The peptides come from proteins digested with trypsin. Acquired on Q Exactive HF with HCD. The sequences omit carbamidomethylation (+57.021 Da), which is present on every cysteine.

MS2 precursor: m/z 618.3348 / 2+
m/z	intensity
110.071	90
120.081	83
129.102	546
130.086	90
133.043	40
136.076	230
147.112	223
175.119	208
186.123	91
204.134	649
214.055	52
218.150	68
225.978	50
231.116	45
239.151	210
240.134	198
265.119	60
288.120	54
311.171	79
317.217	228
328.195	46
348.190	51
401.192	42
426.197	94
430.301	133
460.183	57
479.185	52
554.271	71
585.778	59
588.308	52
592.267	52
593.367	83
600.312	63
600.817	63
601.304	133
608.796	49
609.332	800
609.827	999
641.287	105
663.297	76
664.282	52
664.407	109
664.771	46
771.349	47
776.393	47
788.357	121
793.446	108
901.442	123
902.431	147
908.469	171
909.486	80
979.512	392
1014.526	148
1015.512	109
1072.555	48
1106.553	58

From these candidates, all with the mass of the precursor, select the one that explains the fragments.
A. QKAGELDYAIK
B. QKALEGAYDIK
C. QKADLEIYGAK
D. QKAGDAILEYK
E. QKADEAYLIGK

E
The b and y ion matches total 5 for A, 5 for B, 6 for C, 4 for D and 10 for E.

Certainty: 0.99
Ions assigned:
147.112: y1
204.134: y2
317.217: y3
430.301: y4
593.367: y5
664.407: y6
793.446: y7
908.469: y8
979.512: y9
328.195: b3
129.102: y1-H2O
130.086: y1-NH3
186.123: y2-H2O
239.151: b2-H2O
240.134: b2-NH3
311.171: b3-NH3
426.197: b4-NH3
788.357: b7-H2O
901.442: b8-H2O
902.431: b8-NH3
1014.526: b9-H2O
1015.512: b9-NH3
609.332: p-H2O^2
609.827: p-NH3^2
348.190: int. AYL
136.076: Y immonium